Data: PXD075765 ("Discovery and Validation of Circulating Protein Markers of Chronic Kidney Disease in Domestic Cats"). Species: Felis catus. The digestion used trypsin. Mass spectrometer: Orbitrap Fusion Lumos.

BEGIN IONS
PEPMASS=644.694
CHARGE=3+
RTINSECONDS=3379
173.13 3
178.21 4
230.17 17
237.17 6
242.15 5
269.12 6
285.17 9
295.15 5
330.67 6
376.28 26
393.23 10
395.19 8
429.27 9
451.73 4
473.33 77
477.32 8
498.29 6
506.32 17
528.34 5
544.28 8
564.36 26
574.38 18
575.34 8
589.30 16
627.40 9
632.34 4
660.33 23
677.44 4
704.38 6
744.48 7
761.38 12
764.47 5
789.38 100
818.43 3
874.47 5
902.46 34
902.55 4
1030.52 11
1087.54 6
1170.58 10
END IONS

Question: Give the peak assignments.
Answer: [(376.28, "y1 +K[TMT6plex]"), (473.33, "y2 +P"), (237.17, "y2++"), (574.38, "y3 +T"), (744.48, "y5 +VA"), (902.55, "y7 +GT"), (429.27, "b2 +[TMT6plex]-AQ"), (589.30, "b3 +C[Carbamidomethyl]"), (660.33, "b4 +A"), (789.38, "b5 +E"), (902.46, "b6 +L"), (1030.52, "b7 +Q"), (1087.54, "b8 +G"), (627.40, "y4-H2O"), (1170.58, "b9-H2O"), (632.34, "a4"), (761.38, "a5"), (874.47, "a6"), (242.15, "int(LQ)"), (230.17, "intact tag")]

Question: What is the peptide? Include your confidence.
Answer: [TMT6plex]-AQC[Carbamidomethyl]AELQGTVATPK[TMT6plex] - almost certain, 99%

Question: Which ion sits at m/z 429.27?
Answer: m/z: 429.27 | Ion: b2 | Description: the first 2 residues (AQ), charge 1+